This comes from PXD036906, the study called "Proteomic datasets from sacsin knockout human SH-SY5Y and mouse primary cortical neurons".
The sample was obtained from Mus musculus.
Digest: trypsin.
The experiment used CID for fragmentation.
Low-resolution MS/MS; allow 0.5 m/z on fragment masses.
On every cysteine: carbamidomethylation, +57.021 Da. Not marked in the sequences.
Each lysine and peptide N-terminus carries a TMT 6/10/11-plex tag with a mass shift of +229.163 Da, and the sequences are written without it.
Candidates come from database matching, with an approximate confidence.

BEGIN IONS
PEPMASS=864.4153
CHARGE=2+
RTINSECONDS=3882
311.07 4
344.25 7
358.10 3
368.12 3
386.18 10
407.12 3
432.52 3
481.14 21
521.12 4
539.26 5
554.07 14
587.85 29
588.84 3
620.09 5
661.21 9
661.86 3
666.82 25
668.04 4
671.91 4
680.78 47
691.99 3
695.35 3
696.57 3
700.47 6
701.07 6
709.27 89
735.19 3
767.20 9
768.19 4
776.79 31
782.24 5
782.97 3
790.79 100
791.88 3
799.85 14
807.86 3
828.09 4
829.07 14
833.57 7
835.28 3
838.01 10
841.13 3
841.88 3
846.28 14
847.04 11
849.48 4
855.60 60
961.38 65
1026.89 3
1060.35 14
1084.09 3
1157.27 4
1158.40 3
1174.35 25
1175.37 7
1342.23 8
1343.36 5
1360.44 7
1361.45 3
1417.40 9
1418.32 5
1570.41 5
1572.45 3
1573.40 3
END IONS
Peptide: RPFSEDVNWGYE
Assignment confidence: 99%
Protein: Secretogranin-1 (Chgb, P16014) | Location: 574-585 | Neutral mass: 1726.816 Da | Cleavage: one end was not made by the enzyme
Matched peaks: 311.07: y2 | 358.10: a1 | 368.12: y3 | 386.18: b1 | 481.14: b6++ | 554.07: y4 | 587.85: b8++ | 680.78: b9++ | 709.27: b10++ | 767.20: y6 | 768.19: y6 isotope | 790.79: b11++ | 829.07: b5-NH3 | 846.28: b5 | 855.60: parent-H2O++ | 961.38: b6 | 1060.35: b7 | 1157.27: b8-NH3 | 1158.40: b8-NH3 isotope | 1174.35: b8 | 1175.37: b8 isotope | 1342.23: y11 | 1360.44: b9 | 1361.45: b9 isotope | 1417.40: b10 | 1418.32: b10 isotope